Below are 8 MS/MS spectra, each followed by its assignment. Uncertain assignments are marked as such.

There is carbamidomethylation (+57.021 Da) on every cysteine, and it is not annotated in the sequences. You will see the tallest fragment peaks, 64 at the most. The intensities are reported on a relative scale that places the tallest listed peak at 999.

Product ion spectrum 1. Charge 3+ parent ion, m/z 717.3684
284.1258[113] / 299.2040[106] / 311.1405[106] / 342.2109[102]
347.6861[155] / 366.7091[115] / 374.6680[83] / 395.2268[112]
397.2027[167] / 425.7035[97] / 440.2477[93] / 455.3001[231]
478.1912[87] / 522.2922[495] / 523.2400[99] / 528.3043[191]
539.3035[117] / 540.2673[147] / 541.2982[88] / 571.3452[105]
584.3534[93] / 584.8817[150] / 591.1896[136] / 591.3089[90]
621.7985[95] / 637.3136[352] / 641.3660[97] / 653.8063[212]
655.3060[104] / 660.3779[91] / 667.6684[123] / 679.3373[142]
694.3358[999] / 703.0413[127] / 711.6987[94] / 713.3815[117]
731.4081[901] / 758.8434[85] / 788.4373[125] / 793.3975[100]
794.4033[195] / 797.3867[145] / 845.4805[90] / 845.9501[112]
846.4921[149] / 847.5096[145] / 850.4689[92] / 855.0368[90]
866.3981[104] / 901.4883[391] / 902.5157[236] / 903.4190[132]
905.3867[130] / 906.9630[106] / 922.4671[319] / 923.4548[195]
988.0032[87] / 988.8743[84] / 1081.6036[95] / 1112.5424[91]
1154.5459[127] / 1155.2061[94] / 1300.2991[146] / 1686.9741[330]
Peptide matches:
- KNVIFEIGPTEEVGDFEVK: high
Error: -5.1 ppm
Annotation:
m/z 342.21: b3+
m/z 397.20: y7++
m/z 455.30: b4+
m/z 522.29: y4+
m/z 541.30: b10-H2O++
m/z 584.35: b5-H2O+
m/z 637.31: y5+
m/z 653.81: y12++
m/z 679.34: b12++
m/z 694.34: y6+
m/z 711.70: prec-NH3+++
m/z 713.38: b6-H2O+
m/z 731.41: b6+
m/z 793.40: y7+
m/z 922.47: y8+
m/z 1081.60: b10-H2O+

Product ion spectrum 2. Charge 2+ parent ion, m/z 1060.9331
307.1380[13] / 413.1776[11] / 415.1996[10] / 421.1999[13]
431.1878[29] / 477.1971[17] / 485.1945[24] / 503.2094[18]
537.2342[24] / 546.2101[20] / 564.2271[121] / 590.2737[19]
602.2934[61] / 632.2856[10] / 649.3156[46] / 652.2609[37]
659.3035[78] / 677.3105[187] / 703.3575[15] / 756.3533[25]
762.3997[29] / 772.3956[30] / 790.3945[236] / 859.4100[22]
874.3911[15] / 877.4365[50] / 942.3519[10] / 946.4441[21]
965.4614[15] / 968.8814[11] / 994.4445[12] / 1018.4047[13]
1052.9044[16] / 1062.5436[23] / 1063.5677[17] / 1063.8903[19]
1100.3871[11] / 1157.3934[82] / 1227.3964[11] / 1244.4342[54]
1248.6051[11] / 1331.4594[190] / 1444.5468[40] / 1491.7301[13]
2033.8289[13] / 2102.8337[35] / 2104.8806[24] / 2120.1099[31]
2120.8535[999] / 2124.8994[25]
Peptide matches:
- SPTYDLISSGCCQDETCK: high
Error: +0.9 ppm
Annotation:
m/z 307.14: y2+
m/z 431.19: b4-H2O+
m/z 477.20: internal PTYD
m/z 537.23: y4+
m/z 546.21: b5-H2O+
m/z 564.23: b5+
m/z 649.32: a6+
m/z 652.26: y5+
m/z 659.30: b6-H2O+
m/z 677.31: b6+
m/z 762.40: a7+
m/z 772.40: b7-H2O+
m/z 790.39: b7+
m/z 859.41: b8-H2O+
m/z 877.44: b8+
m/z 946.44: b9-H2O+
m/z 968.88: y16++
m/z 1100.39: y8+
m/z 1157.39: y9+
m/z 1227.40: y10-NH3+
m/z 1244.43: y10+
m/z 1331.46: y11+
m/z 1444.55: y12+
m/z 2033.83: y17+
m/z 2120.85: prec+

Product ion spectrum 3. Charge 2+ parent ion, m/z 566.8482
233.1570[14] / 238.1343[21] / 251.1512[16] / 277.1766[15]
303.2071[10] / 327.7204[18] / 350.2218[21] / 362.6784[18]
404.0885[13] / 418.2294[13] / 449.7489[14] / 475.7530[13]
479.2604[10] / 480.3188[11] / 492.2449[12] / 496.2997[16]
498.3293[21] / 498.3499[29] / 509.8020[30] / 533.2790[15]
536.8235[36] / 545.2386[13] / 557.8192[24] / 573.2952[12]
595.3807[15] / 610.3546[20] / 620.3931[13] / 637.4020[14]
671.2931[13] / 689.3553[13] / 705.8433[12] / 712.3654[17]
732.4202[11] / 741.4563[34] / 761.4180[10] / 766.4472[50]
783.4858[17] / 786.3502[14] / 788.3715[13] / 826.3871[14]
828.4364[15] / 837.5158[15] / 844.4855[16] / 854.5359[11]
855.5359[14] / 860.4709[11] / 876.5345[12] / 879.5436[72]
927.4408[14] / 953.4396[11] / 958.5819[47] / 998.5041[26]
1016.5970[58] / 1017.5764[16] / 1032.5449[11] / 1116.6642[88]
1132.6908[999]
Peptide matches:
- VHIERPILR: medium
Annotation:
m/z 327.72: y5++
m/z 350.22: b3+
m/z 479.26: b4+
m/z 637.40: y5-NH3+
m/z 732.42: b6+
m/z 766.45: y6-NH3+
m/z 783.49: y6+
m/z 879.54: y7-NH3+
m/z 958.58: b8+
m/z 1016.60: y8-NH3+
m/z 1132.69: prec+

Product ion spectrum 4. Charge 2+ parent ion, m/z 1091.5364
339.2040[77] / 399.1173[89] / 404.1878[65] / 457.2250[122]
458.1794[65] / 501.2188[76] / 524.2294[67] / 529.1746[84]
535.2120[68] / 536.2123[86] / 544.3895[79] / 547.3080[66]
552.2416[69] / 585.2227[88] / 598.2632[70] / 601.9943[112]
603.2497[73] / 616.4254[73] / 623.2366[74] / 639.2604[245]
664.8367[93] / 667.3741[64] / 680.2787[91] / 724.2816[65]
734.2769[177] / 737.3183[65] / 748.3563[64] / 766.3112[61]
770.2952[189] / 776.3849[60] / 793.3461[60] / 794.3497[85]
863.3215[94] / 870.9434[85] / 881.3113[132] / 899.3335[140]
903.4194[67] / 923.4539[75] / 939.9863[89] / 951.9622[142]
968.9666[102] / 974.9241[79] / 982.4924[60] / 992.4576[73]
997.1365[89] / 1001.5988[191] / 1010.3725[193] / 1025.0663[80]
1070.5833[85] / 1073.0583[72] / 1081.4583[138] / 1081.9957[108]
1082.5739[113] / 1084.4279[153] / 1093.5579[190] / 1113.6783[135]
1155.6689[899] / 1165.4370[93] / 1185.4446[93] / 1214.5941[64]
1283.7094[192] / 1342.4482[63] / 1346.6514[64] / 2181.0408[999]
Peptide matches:
- TDSTFSMEQPGGTLDLTLIR: fairly high
Error: -1.9 ppm
Annotation:
m/z 639.26: b6+
m/z 770.30: b7+
m/z 899.33: b8+
m/z 939.99: y17++
m/z 1001.60: y9+
m/z 1010.37: b9-NH3+
m/z 1155.67: y11+
m/z 1283.71: y12+

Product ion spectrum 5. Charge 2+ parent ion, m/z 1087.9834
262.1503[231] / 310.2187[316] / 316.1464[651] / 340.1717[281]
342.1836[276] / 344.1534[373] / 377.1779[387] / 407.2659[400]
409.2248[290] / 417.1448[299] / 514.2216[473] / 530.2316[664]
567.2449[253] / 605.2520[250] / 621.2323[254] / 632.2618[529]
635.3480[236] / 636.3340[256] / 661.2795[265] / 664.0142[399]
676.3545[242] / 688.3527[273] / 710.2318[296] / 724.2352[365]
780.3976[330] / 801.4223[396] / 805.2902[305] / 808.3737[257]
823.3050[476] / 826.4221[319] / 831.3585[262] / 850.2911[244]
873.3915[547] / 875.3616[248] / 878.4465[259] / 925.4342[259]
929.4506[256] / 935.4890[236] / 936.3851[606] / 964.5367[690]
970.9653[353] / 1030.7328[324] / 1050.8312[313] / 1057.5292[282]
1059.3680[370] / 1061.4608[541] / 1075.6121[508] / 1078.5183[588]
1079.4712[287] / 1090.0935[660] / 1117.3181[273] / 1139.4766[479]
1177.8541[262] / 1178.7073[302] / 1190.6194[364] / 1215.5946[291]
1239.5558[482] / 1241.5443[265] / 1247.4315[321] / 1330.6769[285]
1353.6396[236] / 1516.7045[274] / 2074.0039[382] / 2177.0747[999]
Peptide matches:
- VDTDGN[+0.9840]GYISCNELNDLFK: medium
- VDTDGNGYISCN[+0.9840]ELNDLFK: very low
Too few site-determining ions to place the modification firmly.
Annotation for the first candidate:
m/z 316.15: b3+
m/z 407.27: y3+
m/z 636.33: y5+
m/z 805.29: b8-H2O+
m/z 823.31: b8+
m/z 878.45: y7+
m/z 936.39: b9+
m/z 1079.47: prec-NH3++
m/z 1239.56: y10+

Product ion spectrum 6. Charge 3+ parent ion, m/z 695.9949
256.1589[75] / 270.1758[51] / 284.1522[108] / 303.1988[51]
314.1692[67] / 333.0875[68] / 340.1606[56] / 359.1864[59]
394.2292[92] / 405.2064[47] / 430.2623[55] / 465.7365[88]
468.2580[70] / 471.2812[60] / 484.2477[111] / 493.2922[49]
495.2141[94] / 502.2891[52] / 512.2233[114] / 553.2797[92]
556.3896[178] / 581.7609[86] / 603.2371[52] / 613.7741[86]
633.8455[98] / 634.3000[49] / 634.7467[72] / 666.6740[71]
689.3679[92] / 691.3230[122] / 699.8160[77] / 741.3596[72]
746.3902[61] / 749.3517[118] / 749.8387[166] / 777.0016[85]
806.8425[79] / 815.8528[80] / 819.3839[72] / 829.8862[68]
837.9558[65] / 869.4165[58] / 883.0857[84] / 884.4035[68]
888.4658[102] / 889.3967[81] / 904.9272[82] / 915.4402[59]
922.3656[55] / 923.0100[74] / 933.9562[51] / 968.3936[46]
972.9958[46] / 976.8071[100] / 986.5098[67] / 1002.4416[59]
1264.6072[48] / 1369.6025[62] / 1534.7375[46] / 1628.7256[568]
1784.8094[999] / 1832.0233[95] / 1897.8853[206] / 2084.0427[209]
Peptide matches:
- STIGVMVTASHNPEEDN[+0.9840]GVK: low
- STIGVMVTASHN[+0.9840]PEEDNGVK: very low
Too few site-determining ions to place the modification firmly.
Annotation for the first candidate:
m/z 303.20: y3+
m/z 359.19: b4+
m/z 613.77: y11++
m/z 699.82: y13++
m/z 749.35: y14++
m/z 884.40: y17-NH3++
m/z 1002.44: y9+
m/z 1628.73: y15+
m/z 1784.81: y17+
m/z 1897.89: y18+

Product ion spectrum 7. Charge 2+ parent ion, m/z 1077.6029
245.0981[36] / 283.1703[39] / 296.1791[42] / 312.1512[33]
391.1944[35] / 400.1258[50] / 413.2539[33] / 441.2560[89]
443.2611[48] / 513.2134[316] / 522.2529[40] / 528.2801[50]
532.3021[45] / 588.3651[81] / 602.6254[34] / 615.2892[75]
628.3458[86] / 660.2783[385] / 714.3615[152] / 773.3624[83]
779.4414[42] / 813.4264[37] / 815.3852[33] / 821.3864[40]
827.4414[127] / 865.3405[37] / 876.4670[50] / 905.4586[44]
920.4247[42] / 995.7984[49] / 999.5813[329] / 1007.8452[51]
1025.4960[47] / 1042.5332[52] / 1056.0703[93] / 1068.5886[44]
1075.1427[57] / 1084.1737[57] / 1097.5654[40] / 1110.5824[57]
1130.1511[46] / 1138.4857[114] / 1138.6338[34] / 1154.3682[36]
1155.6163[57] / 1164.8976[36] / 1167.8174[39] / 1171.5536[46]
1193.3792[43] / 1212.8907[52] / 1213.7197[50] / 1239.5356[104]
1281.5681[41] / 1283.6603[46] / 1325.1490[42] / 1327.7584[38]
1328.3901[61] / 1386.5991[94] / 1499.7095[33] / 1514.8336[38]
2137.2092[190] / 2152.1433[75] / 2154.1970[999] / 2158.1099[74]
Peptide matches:
- PLMVSWINTLPQSVSIIQK: fairly high
Error: -0.3 ppm
Annotation:
m/z 413.25: a4+
m/z 441.26: b4+
m/z 528.28: b5+
m/z 588.37: y5+
m/z 714.36: b6+
m/z 827.44: b7+
m/z 999.58: y9+
m/z 1025.50: b9-NH3+
m/z 1042.53: b9+
m/z 1068.59: prec-H2O++
m/z 1155.62: b10+
m/z 1213.72: y11+
m/z 1327.76: y12+
m/z 2154.20: prec+

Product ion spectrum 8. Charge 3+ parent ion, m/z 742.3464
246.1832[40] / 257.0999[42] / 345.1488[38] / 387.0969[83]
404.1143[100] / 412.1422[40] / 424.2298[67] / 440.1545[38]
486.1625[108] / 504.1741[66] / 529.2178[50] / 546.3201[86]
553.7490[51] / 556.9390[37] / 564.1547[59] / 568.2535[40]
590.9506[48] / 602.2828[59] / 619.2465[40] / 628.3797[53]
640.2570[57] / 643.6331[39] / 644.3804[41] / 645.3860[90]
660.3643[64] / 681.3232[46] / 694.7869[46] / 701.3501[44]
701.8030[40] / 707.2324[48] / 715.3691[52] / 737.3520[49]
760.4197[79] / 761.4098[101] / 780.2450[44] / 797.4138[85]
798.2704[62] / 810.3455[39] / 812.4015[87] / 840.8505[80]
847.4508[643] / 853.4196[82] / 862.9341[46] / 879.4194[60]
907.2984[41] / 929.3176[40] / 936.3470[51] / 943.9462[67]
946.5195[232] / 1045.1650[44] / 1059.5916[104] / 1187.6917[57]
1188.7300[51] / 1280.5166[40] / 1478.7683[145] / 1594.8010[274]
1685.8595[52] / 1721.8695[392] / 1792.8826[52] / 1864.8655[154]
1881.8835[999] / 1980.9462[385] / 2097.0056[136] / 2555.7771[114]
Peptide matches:
- EDVCQDCMKLVSDVQTAVK: high
Error: -0.0 ppm
Annotation:
m/z 246.18: y2+
m/z 424.23: y8++
m/z 486.16: b4-H2O+
m/z 504.17: b4+
m/z 546.32: y5+
m/z 564.15: internal CQDC
m/z 640.26: b10++
m/z 645.39: y6+
m/z 760.42: y7+
m/z 797.41: y14++
m/z 847.45: y8+
m/z 907.30: b7+
m/z 946.52: y9+
m/z 1059.59: y10+
m/z 1187.69: y11+
m/z 1478.77: y13+
m/z 1721.87: y15+
m/z 1864.87: y16-NH3+
m/z 1881.88: y16+
m/z 1980.95: y17+

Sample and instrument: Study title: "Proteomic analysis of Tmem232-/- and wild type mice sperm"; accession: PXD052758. Sample organism: Mus musculus. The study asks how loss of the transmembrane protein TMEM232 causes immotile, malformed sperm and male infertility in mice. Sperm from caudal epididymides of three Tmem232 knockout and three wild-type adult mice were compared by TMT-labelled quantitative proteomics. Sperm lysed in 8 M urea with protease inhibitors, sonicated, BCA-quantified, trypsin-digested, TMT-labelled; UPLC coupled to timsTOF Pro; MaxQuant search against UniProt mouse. The proteins had been digested by trypsin. For these measurements the instrument was timsTOF Pro. These are deconvoluted peaks, so an ion of higher charge, the precursor included, can appear at its 1+ m/z.